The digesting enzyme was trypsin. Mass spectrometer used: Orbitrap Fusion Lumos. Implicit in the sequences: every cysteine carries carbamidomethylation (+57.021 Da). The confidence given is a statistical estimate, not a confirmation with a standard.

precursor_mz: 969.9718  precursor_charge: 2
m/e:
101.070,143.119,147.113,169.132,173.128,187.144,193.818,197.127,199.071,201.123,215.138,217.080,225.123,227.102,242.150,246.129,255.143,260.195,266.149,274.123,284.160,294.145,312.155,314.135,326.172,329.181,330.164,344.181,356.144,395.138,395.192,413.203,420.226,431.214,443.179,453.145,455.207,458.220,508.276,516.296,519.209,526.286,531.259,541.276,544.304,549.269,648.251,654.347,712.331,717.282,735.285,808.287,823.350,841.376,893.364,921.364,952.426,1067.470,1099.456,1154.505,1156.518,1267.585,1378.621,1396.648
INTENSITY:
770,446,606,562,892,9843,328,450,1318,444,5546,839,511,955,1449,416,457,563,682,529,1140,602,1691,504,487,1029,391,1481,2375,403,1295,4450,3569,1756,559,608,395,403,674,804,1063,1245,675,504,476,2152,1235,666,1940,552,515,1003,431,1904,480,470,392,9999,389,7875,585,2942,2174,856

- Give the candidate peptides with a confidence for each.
  #1 TIESIQLSPEEYECLK, probability 99%

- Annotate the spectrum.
  Q immonium: 101.07
y1: 147.11
internal SI-28: 173.13
a2: 187.14
b2-18: 197.13
internal ES-18: 199.07
internal SI: 201.12
b2: 215.14
internal ES: 217.08
internal PE: 227.10
internal IQ: 242.15
internal CL-28: 246.13
y2: 260.20
internal CL: 274.12
internal IES-18: 312.16
internal SPE: 314.14
b3-18: 326.17
internal SIQ: 329.18
internal IES: 330.16
b3: 344.18
internal PEE: 356.14
b4-18: 413.20
y3: 420.23
b4: 431.21
internal SPEE: 443.18
internal YEC: 453.15
internal PEEY: 519.21
b5-18: 526.29
y4-18: 531.26
b5: 544.30
y4: 549.27
internal PEEYE: 648.25
b6-18: 654.35
y5: 712.33
y6: 841.38
y8: 1067.47
y9: 1154.51
y10: 1267.59
y11-17: 1378.62

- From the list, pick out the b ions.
  b2, b3, b4 and b5.